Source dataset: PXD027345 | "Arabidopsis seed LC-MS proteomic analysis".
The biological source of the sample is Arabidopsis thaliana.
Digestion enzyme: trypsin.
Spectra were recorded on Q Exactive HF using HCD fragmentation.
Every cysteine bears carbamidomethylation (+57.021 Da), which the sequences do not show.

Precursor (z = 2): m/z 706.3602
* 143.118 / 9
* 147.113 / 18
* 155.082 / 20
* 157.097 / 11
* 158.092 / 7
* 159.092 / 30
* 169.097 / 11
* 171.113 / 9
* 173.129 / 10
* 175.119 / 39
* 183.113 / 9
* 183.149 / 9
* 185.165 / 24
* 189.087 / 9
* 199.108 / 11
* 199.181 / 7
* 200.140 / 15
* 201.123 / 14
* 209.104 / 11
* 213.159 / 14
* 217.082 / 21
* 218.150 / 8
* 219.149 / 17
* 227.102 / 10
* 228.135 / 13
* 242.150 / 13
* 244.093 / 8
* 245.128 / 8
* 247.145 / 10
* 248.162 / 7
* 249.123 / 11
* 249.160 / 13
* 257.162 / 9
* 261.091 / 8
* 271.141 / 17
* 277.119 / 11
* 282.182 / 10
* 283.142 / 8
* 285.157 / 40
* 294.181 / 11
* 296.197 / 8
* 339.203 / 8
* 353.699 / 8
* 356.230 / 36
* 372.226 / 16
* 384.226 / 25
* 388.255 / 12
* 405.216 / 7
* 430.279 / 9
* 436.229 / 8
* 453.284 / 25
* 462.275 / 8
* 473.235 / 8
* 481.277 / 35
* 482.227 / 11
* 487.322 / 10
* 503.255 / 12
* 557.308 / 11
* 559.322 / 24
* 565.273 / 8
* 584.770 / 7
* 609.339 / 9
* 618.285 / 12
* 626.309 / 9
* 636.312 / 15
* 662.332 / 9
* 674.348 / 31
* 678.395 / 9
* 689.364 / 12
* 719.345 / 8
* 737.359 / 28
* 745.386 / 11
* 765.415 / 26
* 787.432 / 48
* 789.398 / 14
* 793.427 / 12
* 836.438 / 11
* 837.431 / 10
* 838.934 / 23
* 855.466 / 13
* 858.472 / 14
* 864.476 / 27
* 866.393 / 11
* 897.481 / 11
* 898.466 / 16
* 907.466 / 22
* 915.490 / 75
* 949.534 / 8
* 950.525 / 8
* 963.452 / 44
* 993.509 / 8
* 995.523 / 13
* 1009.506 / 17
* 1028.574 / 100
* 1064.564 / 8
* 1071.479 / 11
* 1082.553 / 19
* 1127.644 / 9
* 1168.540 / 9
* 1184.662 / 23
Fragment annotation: y1 +K 147.113; y2 +A 218.150; y4 +GL 388.255; y5 +V 487.322; y7 +YD 765.415; y8 +V 864.476; y9 +M 995.523; y10 +S 1082.553; b2 +TD 217.082; y2-H2O 200.140; y2-NH3 201.123; a2 189.087
Peptide: TDLSMVYDVGLAK (90%)
Chemical formula: C62H102N14O21S | Error: -0.4 ppm | Intensity explained: 12% | Bond coverage: 9 of 12